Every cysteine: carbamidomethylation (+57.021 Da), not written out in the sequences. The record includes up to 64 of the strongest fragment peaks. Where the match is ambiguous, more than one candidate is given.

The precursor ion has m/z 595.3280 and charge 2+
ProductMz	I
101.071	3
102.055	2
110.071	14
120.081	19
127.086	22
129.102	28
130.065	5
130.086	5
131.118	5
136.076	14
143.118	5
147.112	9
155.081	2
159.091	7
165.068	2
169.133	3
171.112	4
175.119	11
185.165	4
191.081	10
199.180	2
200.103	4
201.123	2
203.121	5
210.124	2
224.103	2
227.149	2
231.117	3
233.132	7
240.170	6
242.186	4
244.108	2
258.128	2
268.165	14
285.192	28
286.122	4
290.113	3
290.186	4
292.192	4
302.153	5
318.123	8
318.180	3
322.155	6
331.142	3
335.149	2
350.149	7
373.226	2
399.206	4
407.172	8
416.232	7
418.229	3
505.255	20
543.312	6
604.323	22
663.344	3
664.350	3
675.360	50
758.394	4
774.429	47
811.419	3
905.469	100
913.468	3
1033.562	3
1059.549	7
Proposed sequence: [+43.0058]-IKMVAVGICR (confidence 0.99)
PTMs: carbamylation on the N-terminus
Chemical formula: C50H92N16O13S2
Calculated monoisotopic mass: 1188.6471 Da
Mass error: -4.8 ppm
Explained intensity: 61%
Bonds covered: 8 of 9
Precursor neutral mass: 1188.641 Da
Order not shown by the fragments: G7-I8
Marked peaks: a1 129.102 | int(VA-CO) 143.118 | int(VA) 171.112 | y1 175.119 | int(MV-CO) 203.121 | int(MV) 231.117 | b2-NH3 268.165 | b2 285.192 | int(MVA) 302.153 | y2-NH3 318.123 | int(GIC) 331.142 | y2 335.149 | b3-NH3 399.206 | b3 416.232 | y4 505.255 | y5 604.323 | y6 675.360 | y7 774.429 | y8 905.469 | y9 1033.562

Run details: In terms of species, the sample is from Homo sapiens. The sample: clinical group: histologically normal; time: adult; material: liver; extract: SDS-PAGE gel protein fractionation; method: gel fractionation, LTQ Orbitrap Velos; fraction: 01. Precursor fragmentation: HCD.